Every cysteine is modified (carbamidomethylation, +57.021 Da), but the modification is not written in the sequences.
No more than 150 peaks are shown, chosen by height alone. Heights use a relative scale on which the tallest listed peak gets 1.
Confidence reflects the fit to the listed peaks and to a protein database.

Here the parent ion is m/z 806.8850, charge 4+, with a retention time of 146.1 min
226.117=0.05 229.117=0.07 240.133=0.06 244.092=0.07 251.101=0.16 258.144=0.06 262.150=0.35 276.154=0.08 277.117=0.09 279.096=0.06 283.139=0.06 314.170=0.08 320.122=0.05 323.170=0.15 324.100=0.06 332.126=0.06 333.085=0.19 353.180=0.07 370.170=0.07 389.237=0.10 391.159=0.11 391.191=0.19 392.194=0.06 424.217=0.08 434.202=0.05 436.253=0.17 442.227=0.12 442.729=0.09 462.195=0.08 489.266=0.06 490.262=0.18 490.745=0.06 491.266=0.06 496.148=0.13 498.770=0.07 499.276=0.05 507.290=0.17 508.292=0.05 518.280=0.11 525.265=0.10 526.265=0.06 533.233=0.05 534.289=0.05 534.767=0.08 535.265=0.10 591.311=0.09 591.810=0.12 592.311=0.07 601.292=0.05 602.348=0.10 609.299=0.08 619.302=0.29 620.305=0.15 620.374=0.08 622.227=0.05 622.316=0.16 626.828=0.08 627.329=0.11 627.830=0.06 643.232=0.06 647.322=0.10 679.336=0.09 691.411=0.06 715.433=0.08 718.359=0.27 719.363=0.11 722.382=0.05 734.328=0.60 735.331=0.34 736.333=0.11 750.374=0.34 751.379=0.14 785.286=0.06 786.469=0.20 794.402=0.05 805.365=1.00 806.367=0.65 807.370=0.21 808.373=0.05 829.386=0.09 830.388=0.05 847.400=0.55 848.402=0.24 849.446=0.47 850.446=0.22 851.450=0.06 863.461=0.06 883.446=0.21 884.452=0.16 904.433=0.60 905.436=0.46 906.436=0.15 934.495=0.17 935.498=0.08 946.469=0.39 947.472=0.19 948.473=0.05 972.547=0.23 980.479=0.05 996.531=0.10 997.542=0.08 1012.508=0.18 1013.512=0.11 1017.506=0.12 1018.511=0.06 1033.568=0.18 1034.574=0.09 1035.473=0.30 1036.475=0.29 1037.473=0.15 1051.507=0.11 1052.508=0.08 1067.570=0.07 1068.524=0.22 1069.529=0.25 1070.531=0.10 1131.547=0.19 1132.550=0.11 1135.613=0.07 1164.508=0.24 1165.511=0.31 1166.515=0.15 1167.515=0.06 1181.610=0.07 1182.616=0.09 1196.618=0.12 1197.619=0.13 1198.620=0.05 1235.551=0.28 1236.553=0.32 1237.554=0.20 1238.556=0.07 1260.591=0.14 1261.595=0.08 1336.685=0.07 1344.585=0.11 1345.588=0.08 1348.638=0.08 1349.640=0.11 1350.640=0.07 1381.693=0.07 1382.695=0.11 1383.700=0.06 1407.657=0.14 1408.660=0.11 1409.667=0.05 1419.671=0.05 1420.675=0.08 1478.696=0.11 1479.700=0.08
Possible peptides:
  ALPPQIAN[Deamidated]GAVYCGDFAAFENAVEAEELEK: probable
Modified residues: deamidation on N8
Precursor error: +2.8 ppm
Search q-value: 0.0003
Precursor neutral mass: 3223.511 Da
Matched peaks: 244.09 (int AN[Deamidated]G); 258.14 (y2-H2O); 276.15 (y2); 320.12 (int GDF); 323.17 (int PPQ); 333.09 (int CGD); 389.24 (y3); 391.16 (int FEN); 436.25 (int LPPQ); 462.20 (int AFEN); 490.26 (b5-NH3); 491.27 (b5-NH3 13C); 496.15 (int YCGD); 507.29 (b5); 508.29 (b5 13C); 518.28 (y4); 525.27 (int PQIAN[Deamidated]); 526.27 (int PQIAN[Deamidated] 13C); 620.37 (b6); 622.32 (int PPQIAN[Deamidated]); 647.32 (y5); 691.41 (b7); 718.36 (y6); 719.36 (y6 13C); 829.39 (y7-H2O); 830.39 (y7-H2O 13C); 847.40 (y7); 848.40 (y7 13C); 863.46 (b9); 934.50 (b10); 935.50 (b10 13C); 946.47 (y8); 947.47 (y8 13C); 948.47 (y8 13C2); 1017.51 (y9); 1018.51 (y9 13C); 1033.57 (b11); 1034.57 (b11 13C); 1131.55 (y10); 1132.55 (y10 13C); 1196.62 (b12); 1197.62 (b12 13C); 1198.62 (b12 13C2); 1260.59 (y11); 1261.60 (y11 13C); 1407.66 (y12); 1408.66 (y12 13C); 1409.67 (y12 13C2); 1478.70 (y13); 1479.70 (y13 13C)

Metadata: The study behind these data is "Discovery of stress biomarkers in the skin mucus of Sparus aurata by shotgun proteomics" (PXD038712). The sample was obtained from Sparus aurata. Experimental condition: material: skin mucus; treatment: hypoxia. The sample was digested using trypsin. The measurements were made on Q Exactive.